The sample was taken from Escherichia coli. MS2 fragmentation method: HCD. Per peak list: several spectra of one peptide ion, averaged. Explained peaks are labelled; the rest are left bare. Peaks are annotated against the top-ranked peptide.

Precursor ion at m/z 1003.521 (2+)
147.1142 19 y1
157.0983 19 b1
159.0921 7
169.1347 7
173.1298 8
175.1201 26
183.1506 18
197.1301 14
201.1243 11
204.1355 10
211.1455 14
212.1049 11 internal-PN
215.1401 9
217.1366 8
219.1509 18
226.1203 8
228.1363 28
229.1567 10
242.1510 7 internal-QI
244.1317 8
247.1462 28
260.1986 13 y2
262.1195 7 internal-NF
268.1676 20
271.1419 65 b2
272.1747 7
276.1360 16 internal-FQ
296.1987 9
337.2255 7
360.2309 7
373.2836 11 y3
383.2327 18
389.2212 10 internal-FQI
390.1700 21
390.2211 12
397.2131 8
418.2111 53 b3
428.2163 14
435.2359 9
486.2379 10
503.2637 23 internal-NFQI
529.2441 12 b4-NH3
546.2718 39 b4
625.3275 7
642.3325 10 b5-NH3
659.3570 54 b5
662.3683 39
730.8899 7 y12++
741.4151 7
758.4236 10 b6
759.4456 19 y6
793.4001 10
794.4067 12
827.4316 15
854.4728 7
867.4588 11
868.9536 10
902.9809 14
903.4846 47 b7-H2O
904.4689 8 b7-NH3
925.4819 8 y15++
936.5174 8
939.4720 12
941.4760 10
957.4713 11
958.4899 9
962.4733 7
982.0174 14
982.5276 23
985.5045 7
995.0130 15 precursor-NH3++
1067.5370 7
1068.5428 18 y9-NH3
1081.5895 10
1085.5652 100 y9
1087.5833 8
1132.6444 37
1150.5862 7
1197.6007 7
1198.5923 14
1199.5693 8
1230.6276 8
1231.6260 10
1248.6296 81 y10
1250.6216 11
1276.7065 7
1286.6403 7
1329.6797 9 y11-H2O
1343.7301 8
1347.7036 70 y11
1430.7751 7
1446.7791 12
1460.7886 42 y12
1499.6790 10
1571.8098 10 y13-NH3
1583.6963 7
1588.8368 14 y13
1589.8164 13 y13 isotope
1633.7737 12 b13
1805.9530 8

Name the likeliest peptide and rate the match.
[Carbamyl]-LNFQIVYPNDRDDLLK [99%]

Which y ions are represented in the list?
y1, y2, y3, y6, y9, y10, y11, y12, y13 and y15.

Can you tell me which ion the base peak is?
m/z 1085.5652 represents y9, namely the last 9 residues (PNDRDDLLK), charge 1+.

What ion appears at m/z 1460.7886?
You are looking at y12 at m/z 1460.7886, which corresponds to the last 12 residues (IVYPNDRDDLLK), charge 1+.

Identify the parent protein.
Inducible lysine decarboxylase (cadA, P0A9H3), residues 29 to 44.